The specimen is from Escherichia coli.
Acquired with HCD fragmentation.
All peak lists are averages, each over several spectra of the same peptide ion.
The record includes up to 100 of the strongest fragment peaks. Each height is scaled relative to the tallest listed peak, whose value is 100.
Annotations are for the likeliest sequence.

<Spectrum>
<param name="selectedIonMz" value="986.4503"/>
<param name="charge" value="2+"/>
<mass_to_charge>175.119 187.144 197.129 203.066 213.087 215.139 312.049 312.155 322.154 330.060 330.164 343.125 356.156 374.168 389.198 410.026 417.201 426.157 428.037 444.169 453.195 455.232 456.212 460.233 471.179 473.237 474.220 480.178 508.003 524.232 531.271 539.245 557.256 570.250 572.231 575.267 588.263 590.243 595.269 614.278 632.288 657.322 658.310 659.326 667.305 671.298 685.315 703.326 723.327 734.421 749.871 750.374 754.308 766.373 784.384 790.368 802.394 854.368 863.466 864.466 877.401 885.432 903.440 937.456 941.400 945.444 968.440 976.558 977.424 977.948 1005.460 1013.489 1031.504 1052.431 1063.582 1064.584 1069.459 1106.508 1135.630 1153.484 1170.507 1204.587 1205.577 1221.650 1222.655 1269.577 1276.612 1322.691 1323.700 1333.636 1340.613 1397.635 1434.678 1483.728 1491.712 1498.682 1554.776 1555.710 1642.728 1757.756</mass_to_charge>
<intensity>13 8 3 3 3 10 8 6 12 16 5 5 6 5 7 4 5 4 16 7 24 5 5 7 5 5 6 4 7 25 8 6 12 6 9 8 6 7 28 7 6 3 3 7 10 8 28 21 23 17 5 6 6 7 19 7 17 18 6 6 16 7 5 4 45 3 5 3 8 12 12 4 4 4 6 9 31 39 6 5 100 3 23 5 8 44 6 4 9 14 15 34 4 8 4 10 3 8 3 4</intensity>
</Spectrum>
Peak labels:
  175.119 y1
  187.144 a2
  197.129 b2-H2O
  203.066 int(DS)
  215.139 b2
  312.155 b3-H2O
  322.154 y2
  330.164 b3
  389.198 a4
  417.201 b4
  453.195 y3
  456.212 b5-H2O
  460.233 y4-CH4SO
  474.220 b5
  524.232 y4
  531.271 y5-CH4SO
  557.256 b6-H2O
  575.267 b6
  595.269 y5
  614.278 b7-H2O
  632.288 b7
  659.326 y6-CH4SO
  685.315 b8-H2O
  703.326 b8
  723.327 y6
  784.384 b9-H2O
  790.368 y7-CH4SO
  802.394 b9
  854.368 y7
  877.401 y8-CH4SO
  885.432 b10-H2O
  903.440 b10
  941.400 y8
  1005.460 y9-CH4SO
  1013.489 b11-H2O
  1031.504 b11
  1052.431 y9-NH3
  1069.459 y9
  1106.508 y10-CH4SO
  1153.484 y10-NH3
  1170.507 y10
  1205.577 y11-CH4SO
  1269.577 y11
  1276.612 y12-CH4SO
  1333.636 y13-CH4SO
  1340.613 y12
  1397.635 y13
  1434.678 y14-CH4SO
  1491.712 y15-CH4SO
  1498.682 y14
  1555.710 y15
  1642.728 y16
  1757.756 y17
Hits:
1. LTDSGTGAVTQSMQAAMM[+15.9949]R 90%
2. LTDSGTGAVTQSMQAAM[+15.9949]MR 5%
Modifications: oxidation on M18 | Chemical formula: C77H134N24O30S3 | Matched intensity: 72% | Backbone bonds with an ion: 17 of 18 | Protein: Tryptophanase (tnaA, P0A853)